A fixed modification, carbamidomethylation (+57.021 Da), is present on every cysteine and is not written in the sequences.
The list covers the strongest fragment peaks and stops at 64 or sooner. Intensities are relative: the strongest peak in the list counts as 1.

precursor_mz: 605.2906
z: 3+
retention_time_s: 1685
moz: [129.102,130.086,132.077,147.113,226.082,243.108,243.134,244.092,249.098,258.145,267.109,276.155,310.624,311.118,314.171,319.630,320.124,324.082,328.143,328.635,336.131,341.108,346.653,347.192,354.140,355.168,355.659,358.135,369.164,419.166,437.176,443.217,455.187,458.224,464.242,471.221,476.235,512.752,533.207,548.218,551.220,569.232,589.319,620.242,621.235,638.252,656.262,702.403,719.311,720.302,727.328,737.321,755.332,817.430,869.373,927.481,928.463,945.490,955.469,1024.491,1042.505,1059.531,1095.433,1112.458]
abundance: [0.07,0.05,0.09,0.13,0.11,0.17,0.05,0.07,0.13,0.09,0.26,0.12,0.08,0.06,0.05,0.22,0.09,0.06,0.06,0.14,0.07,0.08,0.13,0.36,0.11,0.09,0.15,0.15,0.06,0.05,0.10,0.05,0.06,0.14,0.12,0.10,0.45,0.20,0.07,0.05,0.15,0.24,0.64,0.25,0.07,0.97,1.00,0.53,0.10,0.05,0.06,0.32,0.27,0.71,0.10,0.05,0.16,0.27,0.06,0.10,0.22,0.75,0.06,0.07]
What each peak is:
- y(1)-H2O, 129.10
- y(1)-NH3, 130.09
- y(1), 147.11
- internal NQ, 243.11
- internal LE, 243.13
- internal QD, 244.09
- b(2)-H2O, 249.10
- y(2)-H2O, 258.15
- b(2), 267.11
- y(2), 276.16
- internal LEA, 314.17
- b(6)-H2O++, 319.63
- b(6)-NH3++, 320.12
- b(6)++, 328.64
- b(3)-H2O, 336.13
- y(3), 347.19
- b(3), 354.14
- internal NQD, 358.14
- b(7)-H2O++, 369.16
- b(4)-H2O, 437.18
- b(4), 455.19
- y(4)-H2O, 458.22
- y(8)-H2O++, 464.24
- internal NQDL, 471.22
- y(4), 476.24
- b(10)-NH3++, 548.22
- b(5)-H2O, 551.22
- b(5), 569.23
- y(5), 589.32
- b(6)-H2O, 638.25
- b(6), 656.26
- y(6), 702.40
- b(7)-H2O, 737.32
- b(7), 755.33
- y(7), 817.43
- b(8), 869.37
- y(8)-H2O, 927.48
- y(8)-NH3, 928.46
- y(8), 945.49
- y(9)-NH3, 1042.51
- y(9), 1059.53
- b(10)-NH3, 1095.43
- b(10), 1112.46
Leading candidate: EHSTNSVNQDLLEAEK
Confidence in the match: 0.99
Runners-up: n/a
Chemical formula: C74H120N22O31
Error: +0.5 ppm
Backbone bonds with an ion: 14 of 15
Order not shown by the fragments: E1-H2

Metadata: Sample conditions: run type: standard. How were the ions fragmented? By HCD. Source: synthetic peptides.